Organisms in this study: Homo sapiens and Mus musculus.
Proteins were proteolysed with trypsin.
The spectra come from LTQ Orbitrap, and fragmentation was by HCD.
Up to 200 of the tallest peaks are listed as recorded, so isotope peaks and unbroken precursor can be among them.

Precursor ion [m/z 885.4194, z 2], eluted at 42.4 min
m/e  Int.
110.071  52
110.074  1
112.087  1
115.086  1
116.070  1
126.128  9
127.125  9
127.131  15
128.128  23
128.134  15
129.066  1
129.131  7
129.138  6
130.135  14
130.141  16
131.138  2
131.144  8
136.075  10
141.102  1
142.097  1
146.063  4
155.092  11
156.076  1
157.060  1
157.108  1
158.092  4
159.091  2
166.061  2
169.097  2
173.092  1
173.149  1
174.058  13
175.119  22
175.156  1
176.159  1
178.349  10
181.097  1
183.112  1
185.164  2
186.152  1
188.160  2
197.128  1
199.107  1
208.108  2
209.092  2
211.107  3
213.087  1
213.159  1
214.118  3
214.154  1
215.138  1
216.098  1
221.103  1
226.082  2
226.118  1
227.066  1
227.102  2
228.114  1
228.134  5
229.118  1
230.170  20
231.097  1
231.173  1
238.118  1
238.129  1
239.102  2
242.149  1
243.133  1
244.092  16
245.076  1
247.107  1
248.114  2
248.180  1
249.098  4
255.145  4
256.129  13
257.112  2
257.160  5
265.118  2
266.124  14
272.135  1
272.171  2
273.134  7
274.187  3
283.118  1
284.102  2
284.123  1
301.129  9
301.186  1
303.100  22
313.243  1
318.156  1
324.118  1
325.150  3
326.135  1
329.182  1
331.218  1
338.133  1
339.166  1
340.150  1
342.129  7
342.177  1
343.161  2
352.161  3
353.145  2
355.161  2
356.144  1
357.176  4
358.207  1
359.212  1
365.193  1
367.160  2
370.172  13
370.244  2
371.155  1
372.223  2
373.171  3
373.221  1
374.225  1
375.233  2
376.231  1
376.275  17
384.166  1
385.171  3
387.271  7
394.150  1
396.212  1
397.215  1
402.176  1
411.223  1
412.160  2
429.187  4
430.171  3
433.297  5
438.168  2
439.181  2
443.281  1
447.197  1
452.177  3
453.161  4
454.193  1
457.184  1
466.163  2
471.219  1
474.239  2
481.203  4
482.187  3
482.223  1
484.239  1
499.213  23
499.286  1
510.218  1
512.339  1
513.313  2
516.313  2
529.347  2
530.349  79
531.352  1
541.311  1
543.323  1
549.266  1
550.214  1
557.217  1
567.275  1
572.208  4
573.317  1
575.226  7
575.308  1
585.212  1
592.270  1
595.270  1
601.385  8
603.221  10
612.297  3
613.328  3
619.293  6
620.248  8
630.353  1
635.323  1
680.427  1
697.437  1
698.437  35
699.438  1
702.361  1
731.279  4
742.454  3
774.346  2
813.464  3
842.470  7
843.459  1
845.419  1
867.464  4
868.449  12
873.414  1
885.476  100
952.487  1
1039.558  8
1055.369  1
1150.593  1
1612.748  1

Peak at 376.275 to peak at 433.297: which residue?
The distance between the peaks is 57.022, which fits the residue mass of glycine (G), 57.021.

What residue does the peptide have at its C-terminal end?
K = lysine.

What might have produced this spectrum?
(ac)-MEYHQPEDPAPGK(tmt)
Conf.: almost certain

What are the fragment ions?
Imm-H at 110.071, tag reporter at 126.128, tag reporter at 127.125, tag reporter at 127.131, tag reporter at 128.128, tag reporter at 128.134, tag reporter at 129.131, tag reporter at 129.138, tag reporter at 130.135, tag reporter at 130.141, tag reporter at 131.138, tag reporter at 131.144, Imm-Y at 136.075, PA-CO internal at 141.102, a1 at 146.063, PA internal at 169.097, b1 at 174.058, PE-CO internal at 199.107, PE-H2O internal at 209.092, DP internal at 213.087, QP internal at 226.118, ED-H2O internal at 227.066, PE internal at 227.102, whole tag at 230.170, whole tag iso1 at 231.173, HQ-CO internal at 238.129, ED internal at 245.076, HQ internal at 266.124, YH-CO internal at 273.134, DPA internal at 284.123, YH internal at 301.129, b2 at 303.100, PED-H2O internal at 324.118, PED internal at 342.129, QPE internal at 355.161, y1 at 376.275, EYH-H2O internal at 412.160, YHQ internal at 429.187, EYH internal at 430.171, y2 at 433.297, a3 at 438.168, PEDP internal at 439.181, b3 at 466.163, PEDPA internal at 510.218, y3-H2O at 512.339, y3 at 530.349, y3 iso1 at 531.352, a4 at 575.226, y9-H2O++ at 575.308, b4-H2O at 585.212, y4 at 601.385, b4 at 603.221, y5 at 698.437, y5 iso1 at 699.438, b5 at 731.279, y6 at 813.464, y8 at 1039.558, b8-NH3 at 1055.369, y9-NH3 at 1150.593

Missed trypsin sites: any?
No.